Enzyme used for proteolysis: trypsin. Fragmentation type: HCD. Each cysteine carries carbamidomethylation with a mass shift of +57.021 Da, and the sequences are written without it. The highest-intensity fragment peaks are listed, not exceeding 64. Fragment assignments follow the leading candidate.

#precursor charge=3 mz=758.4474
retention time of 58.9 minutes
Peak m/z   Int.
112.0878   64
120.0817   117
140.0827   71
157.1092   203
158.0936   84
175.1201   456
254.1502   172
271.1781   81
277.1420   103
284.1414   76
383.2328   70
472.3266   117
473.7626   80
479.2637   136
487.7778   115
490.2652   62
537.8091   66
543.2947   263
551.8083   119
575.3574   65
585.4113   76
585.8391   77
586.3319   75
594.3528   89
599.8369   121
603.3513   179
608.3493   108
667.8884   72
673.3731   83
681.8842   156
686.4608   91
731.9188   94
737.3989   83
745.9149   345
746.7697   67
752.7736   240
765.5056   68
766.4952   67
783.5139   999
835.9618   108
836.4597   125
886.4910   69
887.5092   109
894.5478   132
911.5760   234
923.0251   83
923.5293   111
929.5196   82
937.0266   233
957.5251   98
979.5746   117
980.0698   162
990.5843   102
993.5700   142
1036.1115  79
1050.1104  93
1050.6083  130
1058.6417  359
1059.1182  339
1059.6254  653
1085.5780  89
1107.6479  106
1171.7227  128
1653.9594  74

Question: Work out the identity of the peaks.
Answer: y7 783.5139, y18²⁺+i 1059.6254, y1 175.1201, y9 1058.6417, b12²⁺ 745.9149, y18²⁺ 1059.1182, b9-NH3²⁺ 543.2947, precursor-NH3³⁺ 752.7736, y8 911.5760, b16²⁺ 937.0266, y1-H2O 157.1092, b5-NH3 603.3513, b4²⁺ 254.1502, b11²⁺ 681.8842, b17²⁺ 993.5700, b8-NH3²⁺ 479.2637, y8-NH3 894.5478, y18-NH3²⁺ 1050.6083, y10 1171.7227, b14-NH3²⁺ 836.4597, b10-NH3²⁺ 599.8369, b9²⁺ 551.8083, y4 472.3266, imm. F 120.0817, b8²⁺ 487.7778, b10²⁺ 608.3493, b14-H2O²⁺ 835.9618, b2-NH3 277.1420, y17²⁺ 990.5843, b8-NH3 957.5251, b18²⁺ 1050.1104, y6 686.4608, b9-NH3 1085.5780, y1-NH3 158.0936, b11-NH3²⁺ 673.3731, b12-NH3²⁺ 737.3989, y2-NH3 271.1781, internal PW 284.1414, y5 585.4113, y14 1653.9594, internal PTIA 383.2328, b7-NH3 886.4910, y7-H2O 765.5056, imm. R-NH3 112.0878, b4-NH3 490.2652

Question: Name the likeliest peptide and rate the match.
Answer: RHGRLPWAQLFQPTIALLR - very high

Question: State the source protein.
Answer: Glutathione hydrolase 5 proenzyme (GGT5, P36269), residues 153 to 171.

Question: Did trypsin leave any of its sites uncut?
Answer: 2 skipped, after R1 and R4.